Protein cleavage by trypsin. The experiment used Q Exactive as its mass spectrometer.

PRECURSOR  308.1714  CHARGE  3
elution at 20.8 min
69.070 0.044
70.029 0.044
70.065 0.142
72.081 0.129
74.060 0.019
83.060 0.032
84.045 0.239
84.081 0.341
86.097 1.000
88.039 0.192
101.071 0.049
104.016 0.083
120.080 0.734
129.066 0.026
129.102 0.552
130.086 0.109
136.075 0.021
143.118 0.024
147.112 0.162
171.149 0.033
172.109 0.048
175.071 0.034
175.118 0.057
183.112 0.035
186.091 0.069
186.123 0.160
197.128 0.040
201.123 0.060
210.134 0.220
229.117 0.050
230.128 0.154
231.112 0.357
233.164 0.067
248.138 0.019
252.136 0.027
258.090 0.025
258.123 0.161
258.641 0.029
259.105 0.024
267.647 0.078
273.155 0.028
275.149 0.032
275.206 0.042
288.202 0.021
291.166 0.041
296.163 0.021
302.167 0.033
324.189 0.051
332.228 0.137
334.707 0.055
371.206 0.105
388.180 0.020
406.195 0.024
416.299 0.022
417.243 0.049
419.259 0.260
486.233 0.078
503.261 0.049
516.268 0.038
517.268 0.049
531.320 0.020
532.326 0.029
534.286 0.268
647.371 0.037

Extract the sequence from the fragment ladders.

In neutral form, the 3+ precursor at m/z 308.1714 has a mass of 921.492 Da.

y-ion series, C-terminus onward, starting at 19.018 (water plus a proton):
y1 147.112: +128.094 = K
y2 275.206: +128.094 = K
y3 332.228: +57.022 = G
y4 419.259: +87.031 = S
y5 534.286: +115.027 = D
y6 647.371: +113.085 = L/I
The last y ion falls 275.13 short of MH+, which corresponds to a gap (could be F + Q, or K + M(+15.99), in either order)

Together the steps give [275.13]LDSGKK, with each open stretch written as its mass. I and L are not distinguished.

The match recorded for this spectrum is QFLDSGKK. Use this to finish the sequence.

Gap 275.13 -> QF (275.127)
Whole peptide: calculated 921.492 Da, measured 921.492.

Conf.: firm, 99%
Assignments: y1^2+ at 74.060; imm. Q-17 at 84.045; imm. K-17 at 84.081; imm. L/I at 86.097; imm. D at 88.039; a1 at 101.071; imm. F at 120.080; y1-18 at 129.102; y1-17 at 130.086; y1 at 147.112; int GK at 186.123; int LD-28 at 201.123; y4^2+ at 210.134; int LD at 229.117; a2 at 248.138; b2-18 at 258.123; y5-18^2+ at 258.641; b2-17 at 259.105; y5^2+ at 267.647; int SGK at 273.155; y2 at 275.206; precursor-18^3+ at 302.167; y6^2+ at 324.189; y3 at 332.228; b3-18 at 371.206; int DSGK at 388.180; y4 at 419.259; b4-18 at 486.233; y5 at 534.286; y6 at 647.371